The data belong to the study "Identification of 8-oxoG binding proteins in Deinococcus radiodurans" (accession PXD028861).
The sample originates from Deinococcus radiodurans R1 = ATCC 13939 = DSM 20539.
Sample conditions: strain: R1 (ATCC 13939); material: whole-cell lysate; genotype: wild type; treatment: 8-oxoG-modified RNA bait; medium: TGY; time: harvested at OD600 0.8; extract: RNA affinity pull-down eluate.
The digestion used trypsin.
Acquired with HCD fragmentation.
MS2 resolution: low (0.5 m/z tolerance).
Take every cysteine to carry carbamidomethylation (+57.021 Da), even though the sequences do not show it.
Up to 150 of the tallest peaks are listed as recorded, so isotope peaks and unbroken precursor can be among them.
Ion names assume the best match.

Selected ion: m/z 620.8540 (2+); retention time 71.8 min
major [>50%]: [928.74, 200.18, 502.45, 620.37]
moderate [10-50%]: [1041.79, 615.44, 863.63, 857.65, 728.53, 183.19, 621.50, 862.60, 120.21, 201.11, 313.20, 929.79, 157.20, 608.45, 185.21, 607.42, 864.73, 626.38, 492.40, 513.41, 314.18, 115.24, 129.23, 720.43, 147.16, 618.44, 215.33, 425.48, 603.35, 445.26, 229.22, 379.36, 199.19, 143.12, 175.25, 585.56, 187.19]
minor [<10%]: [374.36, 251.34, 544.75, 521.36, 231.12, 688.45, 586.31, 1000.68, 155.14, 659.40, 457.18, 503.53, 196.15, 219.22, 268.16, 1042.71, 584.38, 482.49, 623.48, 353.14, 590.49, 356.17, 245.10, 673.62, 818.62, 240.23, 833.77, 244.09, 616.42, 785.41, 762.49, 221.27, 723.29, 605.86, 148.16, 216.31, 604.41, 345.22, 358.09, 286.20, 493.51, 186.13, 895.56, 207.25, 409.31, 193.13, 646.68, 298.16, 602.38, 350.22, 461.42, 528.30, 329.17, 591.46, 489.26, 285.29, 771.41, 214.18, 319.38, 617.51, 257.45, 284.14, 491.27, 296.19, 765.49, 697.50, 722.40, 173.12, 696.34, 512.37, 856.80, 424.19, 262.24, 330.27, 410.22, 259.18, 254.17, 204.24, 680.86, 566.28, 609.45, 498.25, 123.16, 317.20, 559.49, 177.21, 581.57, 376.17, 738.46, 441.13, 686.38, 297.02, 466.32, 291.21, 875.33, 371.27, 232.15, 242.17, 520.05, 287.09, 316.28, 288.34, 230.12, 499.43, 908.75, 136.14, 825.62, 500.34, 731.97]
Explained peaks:
928.74	y9
200.18	b2
502.45	y5
1041.79	y10
615.44	y6
857.65	y8
728.53	y7
183.19	b2-NH3
313.20	b3
929.79	y9 13C
157.20	y1-H2O
608.45	b6-H2O
626.38	b6
513.41	b5
445.26	y4
175.25	y1
585.56	y11^2+
374.36	y3
503.53	y5 13C
1042.71	y10 13C
616.42	y6 13C
296.19	b3-NH3
Possible sequences:
- AQIAELLGAAQR, probability 0.99
Calculated monoisotopic mass: 1239.6935 Da | Matched intensity: 35% | Cleavages seen: 10 of 11 | From protein: Membrane-bound protein LytR (DR_1488, Q9RUA3) | Location: 248-259 | Taxon: Deinococcus radiodurans | Precursor neutral mass: 1239.693 Da | Order not fixed by the main ion series: A10-Q11